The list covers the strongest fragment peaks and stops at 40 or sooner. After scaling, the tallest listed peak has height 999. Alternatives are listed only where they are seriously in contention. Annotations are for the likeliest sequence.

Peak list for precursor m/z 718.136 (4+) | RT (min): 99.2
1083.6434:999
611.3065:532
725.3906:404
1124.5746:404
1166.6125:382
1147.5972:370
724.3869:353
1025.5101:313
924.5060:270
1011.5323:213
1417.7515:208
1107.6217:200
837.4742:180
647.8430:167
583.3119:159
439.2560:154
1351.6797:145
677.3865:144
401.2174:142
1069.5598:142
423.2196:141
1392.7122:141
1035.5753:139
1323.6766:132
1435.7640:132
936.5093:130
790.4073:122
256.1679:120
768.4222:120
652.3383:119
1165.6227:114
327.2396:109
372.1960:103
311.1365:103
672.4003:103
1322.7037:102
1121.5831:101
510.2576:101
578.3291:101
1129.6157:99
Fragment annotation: 423.2196 y3+ +FEK, 510.2576 y4+ +S, 611.3065 y5+ +T, 724.3869 y6+ +L, 837.4742 y7+ +L, 924.5060 y8+ +S, 1011.5323 y9+ +S, 1165.6227 y11+ +PG, 583.3119 y11++, 652.3383 y18+++, 256.1679 b3+ +AAL, 1147.5972 y11-H2O+
Possible sequences:
- AALVGGTTMIIDHVVPEPGSSLLTSFEK (0.90)
Modifications: none
Elemental formula: C128H209N31O41S
Explained intensity: 33%
Protein match: Dihydropyrimidinase-related protein 1 (CRMP1, Q14194)
Taxon: Homo sapiens
Order taken from the database: A1-L3, V4-I10, I11-E17, P18-G19, F26-K28

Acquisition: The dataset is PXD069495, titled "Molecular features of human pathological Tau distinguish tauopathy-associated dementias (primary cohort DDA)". organism=Homo sapiens. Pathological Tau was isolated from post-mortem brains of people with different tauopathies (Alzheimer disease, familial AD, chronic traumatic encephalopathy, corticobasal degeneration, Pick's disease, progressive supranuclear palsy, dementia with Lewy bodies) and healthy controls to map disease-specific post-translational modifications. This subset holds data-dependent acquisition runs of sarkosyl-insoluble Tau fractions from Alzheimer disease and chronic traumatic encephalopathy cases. The digest was prepared with trypsin. Measurements were performed with timsTOF Pro as the instrument.